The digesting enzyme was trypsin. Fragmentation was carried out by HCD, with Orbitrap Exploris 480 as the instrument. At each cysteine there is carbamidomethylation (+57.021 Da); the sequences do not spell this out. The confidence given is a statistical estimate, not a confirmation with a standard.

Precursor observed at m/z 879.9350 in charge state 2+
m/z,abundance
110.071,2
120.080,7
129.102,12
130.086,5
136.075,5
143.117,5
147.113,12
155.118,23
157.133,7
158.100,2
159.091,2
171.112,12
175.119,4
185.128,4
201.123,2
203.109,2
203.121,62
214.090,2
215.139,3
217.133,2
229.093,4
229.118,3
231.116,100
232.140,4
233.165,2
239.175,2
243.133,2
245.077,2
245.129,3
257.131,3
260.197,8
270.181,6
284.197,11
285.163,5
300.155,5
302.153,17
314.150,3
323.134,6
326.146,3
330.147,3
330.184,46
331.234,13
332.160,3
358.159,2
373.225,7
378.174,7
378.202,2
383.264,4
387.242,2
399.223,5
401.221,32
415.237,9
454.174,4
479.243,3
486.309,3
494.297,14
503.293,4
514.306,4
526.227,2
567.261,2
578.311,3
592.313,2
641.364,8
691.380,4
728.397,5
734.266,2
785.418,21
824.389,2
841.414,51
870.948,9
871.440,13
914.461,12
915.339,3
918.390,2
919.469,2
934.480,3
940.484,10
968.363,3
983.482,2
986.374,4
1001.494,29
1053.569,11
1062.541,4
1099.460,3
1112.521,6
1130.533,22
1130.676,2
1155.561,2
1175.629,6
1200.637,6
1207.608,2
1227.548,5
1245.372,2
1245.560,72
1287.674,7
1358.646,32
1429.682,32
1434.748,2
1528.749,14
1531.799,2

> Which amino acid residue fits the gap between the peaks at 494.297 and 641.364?
Gap: 147.067 | Match: phenylalanine (F) | Residue mass: 147.068

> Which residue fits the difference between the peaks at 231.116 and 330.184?
The gap comes to 99.068. The residue that fits is valine (V), residue mass 99.068.

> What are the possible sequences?
VMVAIDESEGSFYALK (99%)

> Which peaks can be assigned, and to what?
{"y1 +K": 147.11, "y2 +L": 260.20, "y3 +A": 331.23, "y4 +Y": 494.30, "y5 +F": 641.36, "y6 +S": 728.40, "y7 +G": 785.42, "y8 +E": 914.46, "y9 +S": 1001.49, "y10 +E": 1130.53, "y11 +D": 1245.56, "y12 +I": 1358.65, "y13 +A": 1429.68, "y14 +V": 1528.75, "b2 +VM": 231.12, "b3 +V": 330.18, "b4 +A": 401.22, "b5 +I": 514.31, "y1-H2O": 129.10, "y1-NH3": 130.09, "y9-H2O": 983.48, "y10-H2O": 1112.52, "y11-H2O": 1227.55, "a2": 203.12, "a4": 373.23, "a5": 486.31, "int. VA-CO": 143.12, "int. AI-CO": 157.13, "int. VA": 171.11, "int. AI": 185.13, "int. ID-CO": 201.12, "int. ID": 229.12, "int. DE": 245.08, "int. VAI": 284.20, "int. AID": 300.16, "int. MVA": 302.15, "int. IDE": 358.16, "int. VAID": 399.22, "int. MVAI": 415.24, "immonium F": 120.08, "immonium Y": 136.08}

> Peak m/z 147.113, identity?
The signal at m/z 147.113 corresponds to y1, namely the last residue (K), charge 1+.

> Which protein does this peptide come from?
UspA domain-containing protein (LOC100804300, I1JFX0, Glycine max), residues 24 to 39.